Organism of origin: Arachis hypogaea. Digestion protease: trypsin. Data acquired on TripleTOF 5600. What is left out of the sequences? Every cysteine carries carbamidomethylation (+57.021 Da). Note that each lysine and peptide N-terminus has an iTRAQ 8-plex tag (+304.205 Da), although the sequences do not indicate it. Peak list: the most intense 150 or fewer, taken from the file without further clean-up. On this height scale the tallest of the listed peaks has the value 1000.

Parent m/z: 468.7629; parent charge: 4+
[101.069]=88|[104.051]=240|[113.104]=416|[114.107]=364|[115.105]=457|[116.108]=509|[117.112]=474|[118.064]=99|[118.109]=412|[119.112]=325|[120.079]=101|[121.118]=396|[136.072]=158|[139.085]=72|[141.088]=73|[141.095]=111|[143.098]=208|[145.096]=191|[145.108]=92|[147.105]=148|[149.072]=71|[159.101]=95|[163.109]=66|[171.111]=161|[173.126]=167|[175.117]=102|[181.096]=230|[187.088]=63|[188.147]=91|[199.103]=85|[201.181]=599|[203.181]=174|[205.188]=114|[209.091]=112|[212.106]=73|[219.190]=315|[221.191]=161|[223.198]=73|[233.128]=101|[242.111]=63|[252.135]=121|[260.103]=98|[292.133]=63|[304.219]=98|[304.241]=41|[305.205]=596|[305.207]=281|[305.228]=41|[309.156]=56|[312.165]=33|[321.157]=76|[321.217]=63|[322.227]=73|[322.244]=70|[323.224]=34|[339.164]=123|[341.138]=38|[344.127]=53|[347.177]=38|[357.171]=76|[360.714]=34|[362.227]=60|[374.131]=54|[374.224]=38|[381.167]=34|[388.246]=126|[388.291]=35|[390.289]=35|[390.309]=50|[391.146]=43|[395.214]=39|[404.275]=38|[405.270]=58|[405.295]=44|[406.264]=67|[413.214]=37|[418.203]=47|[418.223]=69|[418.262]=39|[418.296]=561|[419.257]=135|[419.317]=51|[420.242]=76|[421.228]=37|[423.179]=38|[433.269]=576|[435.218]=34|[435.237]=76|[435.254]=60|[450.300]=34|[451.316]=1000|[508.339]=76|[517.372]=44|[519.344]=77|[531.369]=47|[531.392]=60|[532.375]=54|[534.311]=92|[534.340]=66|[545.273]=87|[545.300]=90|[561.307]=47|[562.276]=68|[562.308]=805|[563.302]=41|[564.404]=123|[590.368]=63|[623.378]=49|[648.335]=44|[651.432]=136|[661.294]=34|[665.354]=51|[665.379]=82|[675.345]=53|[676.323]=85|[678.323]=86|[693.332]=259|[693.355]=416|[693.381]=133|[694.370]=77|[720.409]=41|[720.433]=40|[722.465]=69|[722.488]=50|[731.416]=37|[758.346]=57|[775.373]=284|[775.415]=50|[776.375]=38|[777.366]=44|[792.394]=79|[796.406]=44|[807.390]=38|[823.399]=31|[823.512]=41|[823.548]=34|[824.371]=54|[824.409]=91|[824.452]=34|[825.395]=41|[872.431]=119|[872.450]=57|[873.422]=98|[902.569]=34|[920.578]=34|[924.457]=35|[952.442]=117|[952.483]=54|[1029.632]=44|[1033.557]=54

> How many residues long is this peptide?
Peptide length = 11 residues.

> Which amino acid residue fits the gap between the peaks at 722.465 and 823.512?
A residue mass of 101.048, that of threonine (T), matches the observed gap of 101.047.

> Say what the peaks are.
Imm-Q (101.07), Imm-M (104.05), tag reporter (113.10), tag reporter (114.11), tag reporter (115.11), tag reporter (116.11), tag reporter (117.11), tag reporter (118.11), tag reporter (119.11), tag reporter (121.12), internal MMQ (391.15), a1 (405.27), b1 (433.27), y1 (451.32), a2 (534.31), b2 (562.31), y2 (564.40), y3 (651.43), a3 (665.35), b3-H2O (675.35), b3-NH3 (676.32), b3 (693.36), y4 (722.47), y5 (823.51), b4 (824.41), y6-H2O (902.57), y6 (920.58), a5 (924.46), b5 (952.44)

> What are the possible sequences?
{"QEMMQPTASIK": "99%"}

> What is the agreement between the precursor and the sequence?
theoretical_mz=468.7599; error=+6.3 ppm.